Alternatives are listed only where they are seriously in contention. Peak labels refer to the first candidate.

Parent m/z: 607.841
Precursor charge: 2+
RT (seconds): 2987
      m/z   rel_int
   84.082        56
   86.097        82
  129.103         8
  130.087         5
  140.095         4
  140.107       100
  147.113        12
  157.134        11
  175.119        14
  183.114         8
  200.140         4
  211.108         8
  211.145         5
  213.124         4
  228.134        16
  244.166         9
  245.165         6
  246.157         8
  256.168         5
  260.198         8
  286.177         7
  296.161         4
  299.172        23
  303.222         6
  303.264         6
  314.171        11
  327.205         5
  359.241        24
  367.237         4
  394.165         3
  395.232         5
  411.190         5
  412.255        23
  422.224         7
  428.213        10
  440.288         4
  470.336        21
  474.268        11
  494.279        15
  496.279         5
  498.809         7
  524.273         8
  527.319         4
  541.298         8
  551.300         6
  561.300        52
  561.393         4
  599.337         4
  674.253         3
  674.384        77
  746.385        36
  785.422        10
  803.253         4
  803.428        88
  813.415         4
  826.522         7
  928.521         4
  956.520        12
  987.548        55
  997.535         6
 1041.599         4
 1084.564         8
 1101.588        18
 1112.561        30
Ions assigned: 175.119 [y1 +R], 246.157 [y2 +A], 359.241 [y3 +L], 474.268 [y4 +D], 561.300 [y5 +S], 674.384 [y6 +L], 803.428 [y7 +E], 987.548 [y8 +K(+56.03)], 494.279 [y8²⁺], 1101.588 [y9 +N], 551.300 [y9²⁺], 228.134 [b2 +IN], 412.255 [b3 +K(+56.03)], 541.298 [b4 +E], 785.422 [y7-H2O], 1084.564 [y9-NH3], 211.108 [b2-NH3], 395.232 [b3-NH3], 524.273 [b4-NH3], 200.140 [a2], 286.177 [K(+56.03)E-CO internal], 296.161 [K(+56.03)E-H2O internal], 299.172 [NK(+56.03) internal], 314.171 [K(+56.03)E internal], 428.213 [NK(+56.03)E internal], 86.097 [L/I immonium]
Ranked matches:
1. INK(+56.03)ELSDLAR (0.90)
Chemical formula: C52H91N15O18
Theoretical neutral mass: 1213.6667 Da
Bonds covered: 9 of 9
Species: Homo sapiens
Observed mass: 1213.667 Da

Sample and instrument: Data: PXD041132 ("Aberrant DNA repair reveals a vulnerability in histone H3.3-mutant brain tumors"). The sample comes from Homo sapiens. Sample details: strain: U2OS; material: cells (histone gel bands from total extract). The proteins underwent trypsin digestion. These are HCD spectra acquired on Q Exactive HF.